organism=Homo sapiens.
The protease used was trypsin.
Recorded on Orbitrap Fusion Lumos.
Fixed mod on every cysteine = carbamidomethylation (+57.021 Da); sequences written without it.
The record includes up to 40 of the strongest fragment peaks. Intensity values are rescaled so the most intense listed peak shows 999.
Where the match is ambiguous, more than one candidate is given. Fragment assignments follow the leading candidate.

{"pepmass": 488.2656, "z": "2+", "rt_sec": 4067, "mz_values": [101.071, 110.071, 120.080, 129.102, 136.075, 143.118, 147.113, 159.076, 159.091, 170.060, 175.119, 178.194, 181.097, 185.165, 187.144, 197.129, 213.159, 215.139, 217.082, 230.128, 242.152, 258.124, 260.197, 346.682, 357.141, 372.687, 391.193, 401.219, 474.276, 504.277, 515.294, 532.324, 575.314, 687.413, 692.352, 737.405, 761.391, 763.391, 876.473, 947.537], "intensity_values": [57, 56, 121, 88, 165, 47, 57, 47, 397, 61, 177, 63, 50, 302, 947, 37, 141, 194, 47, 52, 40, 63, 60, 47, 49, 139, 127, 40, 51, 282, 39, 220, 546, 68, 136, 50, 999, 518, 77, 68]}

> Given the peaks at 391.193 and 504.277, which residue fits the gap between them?
Observed difference: 113.084. Matching residue: leucine or isoleucine (L/I). Residue mass: 113.084.

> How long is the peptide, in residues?
8 residues.

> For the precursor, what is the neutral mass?
Taking the proton mass 1.00728 off the m/z and then multiplying by 2 gives 974.517 Da.

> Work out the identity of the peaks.
159.091 [imm W], 175.119 [y1], 187.144 [a2], 197.129 [b2-H2O], 215.139 [b2], 217.082 [internal-SE], 230.128 [internal-WA-CO], 258.124 [internal-WA], 372.687 [y6-NH3²⁺], 391.193 [y3], 401.219 [b3], 504.277 [y4], 575.314 [y5], 761.391 [y6]

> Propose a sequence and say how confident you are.
TLWALSER
Assignment confidence: very high
Looks chimeric with: VLACPFLR/2 at m/z 488.27, with 213.159 [b2], 532.324 [y4], 692.352 [y5], 763.391 [y6], 876.473 [y7]